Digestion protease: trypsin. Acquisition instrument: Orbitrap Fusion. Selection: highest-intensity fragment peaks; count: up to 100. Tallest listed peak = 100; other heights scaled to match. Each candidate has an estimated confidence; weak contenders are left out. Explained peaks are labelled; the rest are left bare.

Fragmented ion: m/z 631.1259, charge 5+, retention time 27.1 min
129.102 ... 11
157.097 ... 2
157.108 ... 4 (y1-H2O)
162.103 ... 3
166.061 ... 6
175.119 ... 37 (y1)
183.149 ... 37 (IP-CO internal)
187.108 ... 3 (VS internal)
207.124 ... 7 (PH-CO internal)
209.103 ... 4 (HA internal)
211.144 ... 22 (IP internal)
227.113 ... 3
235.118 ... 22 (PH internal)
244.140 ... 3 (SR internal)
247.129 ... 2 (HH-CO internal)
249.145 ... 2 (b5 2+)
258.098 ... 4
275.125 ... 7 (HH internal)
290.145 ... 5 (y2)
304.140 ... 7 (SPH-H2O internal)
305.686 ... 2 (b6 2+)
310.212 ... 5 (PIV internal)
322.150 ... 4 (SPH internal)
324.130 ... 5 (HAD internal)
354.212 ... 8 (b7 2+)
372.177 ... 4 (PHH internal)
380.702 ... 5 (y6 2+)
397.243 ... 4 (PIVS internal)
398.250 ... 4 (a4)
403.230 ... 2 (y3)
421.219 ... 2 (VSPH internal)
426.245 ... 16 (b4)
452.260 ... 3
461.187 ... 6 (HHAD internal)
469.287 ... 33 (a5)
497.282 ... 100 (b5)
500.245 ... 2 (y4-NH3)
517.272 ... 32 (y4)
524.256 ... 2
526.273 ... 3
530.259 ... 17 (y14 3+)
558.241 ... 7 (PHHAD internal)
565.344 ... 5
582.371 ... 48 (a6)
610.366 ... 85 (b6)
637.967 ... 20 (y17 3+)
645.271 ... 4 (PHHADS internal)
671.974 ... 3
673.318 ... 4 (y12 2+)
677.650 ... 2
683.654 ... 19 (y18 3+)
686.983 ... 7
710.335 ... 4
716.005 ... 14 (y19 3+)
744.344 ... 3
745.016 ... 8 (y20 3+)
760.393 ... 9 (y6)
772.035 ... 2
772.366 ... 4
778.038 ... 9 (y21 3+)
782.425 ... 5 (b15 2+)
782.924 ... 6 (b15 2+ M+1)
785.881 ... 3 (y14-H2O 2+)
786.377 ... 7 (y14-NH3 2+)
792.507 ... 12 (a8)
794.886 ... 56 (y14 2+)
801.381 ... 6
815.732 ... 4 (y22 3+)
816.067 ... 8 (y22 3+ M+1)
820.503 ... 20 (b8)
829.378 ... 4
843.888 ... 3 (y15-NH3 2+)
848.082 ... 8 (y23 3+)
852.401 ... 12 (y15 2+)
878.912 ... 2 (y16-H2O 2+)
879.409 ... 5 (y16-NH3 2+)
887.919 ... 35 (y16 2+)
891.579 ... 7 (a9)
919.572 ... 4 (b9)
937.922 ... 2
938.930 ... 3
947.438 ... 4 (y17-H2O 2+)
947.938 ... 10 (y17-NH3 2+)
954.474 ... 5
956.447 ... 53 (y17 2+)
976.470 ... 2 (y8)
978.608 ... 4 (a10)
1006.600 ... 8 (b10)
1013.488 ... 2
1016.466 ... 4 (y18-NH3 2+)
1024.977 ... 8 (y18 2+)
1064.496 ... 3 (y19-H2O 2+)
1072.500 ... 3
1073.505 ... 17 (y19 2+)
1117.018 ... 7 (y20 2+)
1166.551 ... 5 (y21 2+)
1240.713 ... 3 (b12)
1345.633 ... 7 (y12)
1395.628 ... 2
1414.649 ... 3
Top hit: RPTAAIPIVSPHHADSRPANSSEKDNIDR
Assignment confidence: 99%
Could also be: none
PTMs: none; Molecular formula: C132H215N45O45; Theoretical neutral mass: 3150.5919 Da; Intensity explained: 91%; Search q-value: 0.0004